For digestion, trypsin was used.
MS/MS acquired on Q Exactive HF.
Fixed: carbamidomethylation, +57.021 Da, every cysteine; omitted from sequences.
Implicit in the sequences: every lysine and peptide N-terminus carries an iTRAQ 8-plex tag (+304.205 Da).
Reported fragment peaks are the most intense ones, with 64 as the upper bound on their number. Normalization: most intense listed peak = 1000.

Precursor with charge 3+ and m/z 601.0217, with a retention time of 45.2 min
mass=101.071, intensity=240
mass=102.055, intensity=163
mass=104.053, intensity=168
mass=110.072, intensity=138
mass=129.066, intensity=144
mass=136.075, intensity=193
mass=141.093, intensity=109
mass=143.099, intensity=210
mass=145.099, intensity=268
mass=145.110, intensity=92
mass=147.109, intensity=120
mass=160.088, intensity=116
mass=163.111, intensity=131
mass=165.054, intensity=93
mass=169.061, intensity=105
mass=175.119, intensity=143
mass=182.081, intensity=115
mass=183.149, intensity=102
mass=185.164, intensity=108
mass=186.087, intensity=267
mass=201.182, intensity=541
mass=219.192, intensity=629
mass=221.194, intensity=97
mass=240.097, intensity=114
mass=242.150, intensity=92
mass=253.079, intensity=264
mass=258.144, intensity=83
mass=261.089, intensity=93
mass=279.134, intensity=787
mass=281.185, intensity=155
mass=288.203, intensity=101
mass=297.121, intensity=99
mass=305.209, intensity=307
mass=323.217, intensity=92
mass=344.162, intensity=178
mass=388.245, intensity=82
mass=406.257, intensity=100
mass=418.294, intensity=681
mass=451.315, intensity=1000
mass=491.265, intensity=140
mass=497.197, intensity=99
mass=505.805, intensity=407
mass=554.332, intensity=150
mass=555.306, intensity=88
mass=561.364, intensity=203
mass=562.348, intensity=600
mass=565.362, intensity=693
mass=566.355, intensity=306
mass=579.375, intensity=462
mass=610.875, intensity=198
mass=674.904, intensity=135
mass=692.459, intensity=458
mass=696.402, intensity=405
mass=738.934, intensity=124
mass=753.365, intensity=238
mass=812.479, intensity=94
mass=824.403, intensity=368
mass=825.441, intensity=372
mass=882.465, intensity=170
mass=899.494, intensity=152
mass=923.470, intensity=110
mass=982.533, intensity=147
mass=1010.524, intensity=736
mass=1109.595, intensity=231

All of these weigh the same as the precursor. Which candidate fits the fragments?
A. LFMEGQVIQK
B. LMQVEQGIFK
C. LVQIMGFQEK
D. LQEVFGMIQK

Answer A: LFMEGQVIQK. Matching the b and y ions to the spectrum gives 10 for A, 2 for B, 2 for C and 5 for D.

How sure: high, 99%
Peaks accounted for:
451.315 → y1
579.375 → y2
692.459 → y3
418.294 → b1
565.362 → b2
696.402 → b3
825.441 → b4
882.465 → b5
1010.524 → b6
1109.595 → b7
561.364 → y2-H2O
562.348 → y2-NH3
982.533 → a6
101.071 → imm(Q)
102.055 → imm(E)
104.053 → imm(M)
305.209 → tag ion